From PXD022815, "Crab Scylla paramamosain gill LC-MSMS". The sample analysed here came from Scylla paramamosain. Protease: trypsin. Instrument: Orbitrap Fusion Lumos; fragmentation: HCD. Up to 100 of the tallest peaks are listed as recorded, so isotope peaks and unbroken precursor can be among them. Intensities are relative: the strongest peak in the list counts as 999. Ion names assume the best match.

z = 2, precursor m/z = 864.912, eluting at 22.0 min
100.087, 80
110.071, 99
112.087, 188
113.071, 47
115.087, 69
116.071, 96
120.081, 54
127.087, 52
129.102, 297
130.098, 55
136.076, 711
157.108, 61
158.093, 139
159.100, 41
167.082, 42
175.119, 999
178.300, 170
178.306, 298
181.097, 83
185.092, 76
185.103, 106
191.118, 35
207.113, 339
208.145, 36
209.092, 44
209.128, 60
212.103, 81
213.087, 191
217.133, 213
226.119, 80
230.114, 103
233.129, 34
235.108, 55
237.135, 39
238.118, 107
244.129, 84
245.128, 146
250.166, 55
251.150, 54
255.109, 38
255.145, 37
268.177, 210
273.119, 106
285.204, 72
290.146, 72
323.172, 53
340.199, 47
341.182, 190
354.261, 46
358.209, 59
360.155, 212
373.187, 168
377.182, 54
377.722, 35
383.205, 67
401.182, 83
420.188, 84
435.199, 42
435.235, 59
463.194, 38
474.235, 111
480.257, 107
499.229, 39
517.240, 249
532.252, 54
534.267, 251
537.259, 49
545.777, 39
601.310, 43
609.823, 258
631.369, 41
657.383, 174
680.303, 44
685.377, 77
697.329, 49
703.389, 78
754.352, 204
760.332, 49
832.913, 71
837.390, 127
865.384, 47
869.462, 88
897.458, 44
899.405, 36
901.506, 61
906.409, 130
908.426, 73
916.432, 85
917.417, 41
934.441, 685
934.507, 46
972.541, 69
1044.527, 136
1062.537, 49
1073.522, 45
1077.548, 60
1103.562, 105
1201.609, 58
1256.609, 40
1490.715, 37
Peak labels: y1 (175.119), y2 (290.146), y4 (534.267), y5 (697.329), y6 (754.352), b2 (235.108), y1-18 (157.108), y1-17 (158.093), y2-17 (273.119), y3-17 (420.188), y4-17 (517.240), y5-17 (680.303), y7-64 (837.390), y8-64 (934.441), b13-64 (1490.715), a2 (207.113), parent-64(2+) (832.913), internal-PDK (341.182), internal-PFD (360.155), imm(R-17) (112.087), imm(F) (120.081), imm(Y) (136.076)
Sequences that fit:
- AYPDKRPM[Oxidation]GYPFDR, 90%
Mods: oxidation on M8
Formula: C78H113N21O22S
Share of listed intensity explained: 43%
Backbone bonds with an ion: 6 of 13
Residues the ladder does not order: A1-Y2, P3-M8, P11-F12